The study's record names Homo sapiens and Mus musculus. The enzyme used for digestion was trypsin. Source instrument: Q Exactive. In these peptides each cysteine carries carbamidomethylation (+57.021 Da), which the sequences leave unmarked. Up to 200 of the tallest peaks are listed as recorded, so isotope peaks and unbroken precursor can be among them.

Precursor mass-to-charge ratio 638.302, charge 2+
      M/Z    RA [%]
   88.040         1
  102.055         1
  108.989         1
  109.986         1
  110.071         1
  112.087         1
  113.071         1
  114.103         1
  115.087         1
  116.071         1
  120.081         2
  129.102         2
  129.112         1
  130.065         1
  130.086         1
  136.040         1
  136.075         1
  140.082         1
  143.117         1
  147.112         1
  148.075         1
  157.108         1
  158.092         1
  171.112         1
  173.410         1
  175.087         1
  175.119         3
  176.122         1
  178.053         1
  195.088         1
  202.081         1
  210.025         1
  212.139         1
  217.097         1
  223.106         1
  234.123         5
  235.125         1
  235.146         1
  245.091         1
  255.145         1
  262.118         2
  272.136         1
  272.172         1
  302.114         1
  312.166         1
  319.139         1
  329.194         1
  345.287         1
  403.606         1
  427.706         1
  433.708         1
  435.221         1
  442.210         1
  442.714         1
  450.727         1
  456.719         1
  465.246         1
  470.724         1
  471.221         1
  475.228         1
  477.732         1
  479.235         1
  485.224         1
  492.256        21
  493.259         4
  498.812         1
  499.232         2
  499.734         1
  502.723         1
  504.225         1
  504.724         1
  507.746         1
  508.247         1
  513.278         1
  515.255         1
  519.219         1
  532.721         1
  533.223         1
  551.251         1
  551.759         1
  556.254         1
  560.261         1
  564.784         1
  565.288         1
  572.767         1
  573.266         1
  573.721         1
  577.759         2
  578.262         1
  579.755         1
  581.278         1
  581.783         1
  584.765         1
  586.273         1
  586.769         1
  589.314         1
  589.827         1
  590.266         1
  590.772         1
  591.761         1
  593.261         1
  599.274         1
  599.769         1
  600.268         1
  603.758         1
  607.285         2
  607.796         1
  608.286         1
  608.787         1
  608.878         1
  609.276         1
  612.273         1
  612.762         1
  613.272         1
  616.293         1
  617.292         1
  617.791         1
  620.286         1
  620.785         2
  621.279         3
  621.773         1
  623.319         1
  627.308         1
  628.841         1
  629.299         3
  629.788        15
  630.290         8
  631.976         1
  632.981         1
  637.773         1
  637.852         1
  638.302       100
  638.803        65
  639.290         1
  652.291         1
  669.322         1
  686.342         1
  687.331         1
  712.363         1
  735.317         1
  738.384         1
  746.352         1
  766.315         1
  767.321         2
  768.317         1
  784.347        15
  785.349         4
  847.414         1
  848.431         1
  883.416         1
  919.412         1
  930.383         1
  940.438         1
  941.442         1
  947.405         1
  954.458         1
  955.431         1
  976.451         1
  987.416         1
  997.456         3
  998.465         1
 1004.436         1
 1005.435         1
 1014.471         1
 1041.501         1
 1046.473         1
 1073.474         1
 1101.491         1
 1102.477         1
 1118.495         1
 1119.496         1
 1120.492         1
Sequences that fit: {"NFGGHRDYGPR": 0.99}
Chemical formula: C55H78N20O16 | Monoisotopic mass: 1274.5905 Da | Matched intensity: 85% | Bond coverage: 9 of 10
Fragment assignments: y1 175.119, y2 272.172, y3 329.194, y4 492.256, y5 607.285, y7 2+ 450.727, y8 2+ 479.235, y9 1014.471, y9 2+ 507.746, y10 2+ 581.278, b2 262.118, b3 319.139, b6 669.322, b7 784.347, b8 947.405, b9 1004.436, b9 2+ 502.723, b10 1101.491, b10 2+ 551.251, y1-H2O 157.108, y1-NH3 158.092, y2-NH3 255.145, y3-NH3 312.166, y4-NH3 475.228, y5-NH3 590.266, y6-NH3 746.352, y7-NH3 883.416, y7-NH3 2+ 442.210, y8-NH3 940.438, y8-NH3 2+ 470.724, y9-NH3 997.456, y9-NH3 2+ 499.232, y10-NH3 2+ 572.767, b2-NH3 245.091, b3-NH3 302.114, b6-NH3 652.291, b7-NH3 767.321, b8-NH3 930.383, b9-NH3 987.416, a2 234.123, a8 919.412, p-H2O 2+ 629.299, p-NH3 2+ 629.788, p 2+ 638.302, internal-GH 195.088, internal-RD 272.136, immonium D 88.040, immonium H 110.071, immonium R-NH3 112.087, immonium F 120.081, immonium R 129.112, immonium Y 136.075, y1 iso1 176.122, a2 iso1 235.125, y7-NH3 2+ iso1 442.714, y8-NH3 2+ iso1 471.221, y4 iso1 493.259, y9-NH3 2+ iso1 499.734, y9 2+ iso1 508.247, y10-NH3 2+ iso1 573.266, y10 2+ iso1 581.783, y5 iso1 608.286, p-NH3 2+ iso1 630.290, p 2+ iso1 638.803, b7 iso1 785.349, y8-NH3 iso1 941.442, y9-NH3 iso1 998.465, b9 iso1 1005.435